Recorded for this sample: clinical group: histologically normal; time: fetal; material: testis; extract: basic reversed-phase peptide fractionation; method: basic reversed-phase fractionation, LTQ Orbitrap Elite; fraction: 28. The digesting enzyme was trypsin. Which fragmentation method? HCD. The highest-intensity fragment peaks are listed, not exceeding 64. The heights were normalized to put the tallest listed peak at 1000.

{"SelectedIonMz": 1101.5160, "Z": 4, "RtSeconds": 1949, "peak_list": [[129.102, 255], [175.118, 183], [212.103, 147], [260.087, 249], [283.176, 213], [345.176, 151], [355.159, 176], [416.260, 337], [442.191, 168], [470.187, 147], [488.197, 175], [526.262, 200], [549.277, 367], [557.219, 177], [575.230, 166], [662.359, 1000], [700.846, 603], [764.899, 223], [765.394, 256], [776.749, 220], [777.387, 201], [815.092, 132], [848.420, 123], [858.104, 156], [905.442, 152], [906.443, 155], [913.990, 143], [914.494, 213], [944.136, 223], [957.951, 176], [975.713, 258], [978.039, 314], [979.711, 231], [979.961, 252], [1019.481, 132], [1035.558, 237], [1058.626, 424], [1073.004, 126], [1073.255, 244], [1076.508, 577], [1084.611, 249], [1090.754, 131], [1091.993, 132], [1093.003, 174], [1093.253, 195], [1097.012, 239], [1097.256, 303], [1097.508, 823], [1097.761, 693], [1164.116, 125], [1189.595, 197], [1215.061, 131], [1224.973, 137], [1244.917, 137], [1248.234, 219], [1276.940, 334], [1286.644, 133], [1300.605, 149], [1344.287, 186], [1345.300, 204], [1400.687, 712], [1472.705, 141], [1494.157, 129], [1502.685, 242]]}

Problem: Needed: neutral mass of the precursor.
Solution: The expression (m/z − 1.00728) × 4 evaluates to 4402.035 Da.

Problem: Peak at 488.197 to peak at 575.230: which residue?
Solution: Measured gap 87.033 versus residue mass 87.032: a match to serine (S).

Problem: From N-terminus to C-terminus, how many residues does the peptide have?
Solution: It has 40 residues.

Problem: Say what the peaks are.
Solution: 175.118: y(1), 212.103: int PN, 260.087: b(3), 283.176: int PGK, 355.159: b(4)-H2O, 470.187: b(5)-H2O, 488.197: b(5), 526.262: int PGKQD, 549.277: y(4), 557.219: b(6)-H2O, 575.230: b(6), 662.359: y(5), 700.846: y(13)^2+, 764.899: y(14)^2+, 765.394: y(14)^2+ isotope, 777.387: y(6), 848.420: y(7), 905.442: y(8), 906.443: y(8) isotope, 913.990: y(17)^2+, 914.494: y(17)^2+ isotope, 978.039: y(18)^2+, 1019.481: y(9), 1035.558: y(19)^2+, 1076.508: y(10), 1097.012: prec-H2O^4+, 1097.256: prec-NH3^4+, 1097.508: prec-NH3^4+ isotope, 1097.761: prec-NH3^4+ 2nd isotope, 1164.116: y(21)^2+, 1189.595: y(11), 1224.973: b(22)^2+, 1276.940: y(34)^3+, 1344.287: y(36)^3+, 1400.687: y(13), 1472.705: y(26)^2+

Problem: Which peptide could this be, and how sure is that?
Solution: N[Deamidated]GSLDSPGKQDTEEDEEEDEKDKGKLKPNLGNGADLPNYR, secure, 99%

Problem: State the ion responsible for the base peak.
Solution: At m/z 662.359: y(5), corresponding to the last 5 residues (LPNYR), charge 1+.

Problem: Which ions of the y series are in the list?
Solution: y1, y4, y5, y6, y7, y8, y9, y10, y11, y13, y14, y17, y18, y19, y21, y26, y34 and y36.

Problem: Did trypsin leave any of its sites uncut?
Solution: 4, on the C-terminal side of K9, K21, K23 and K25.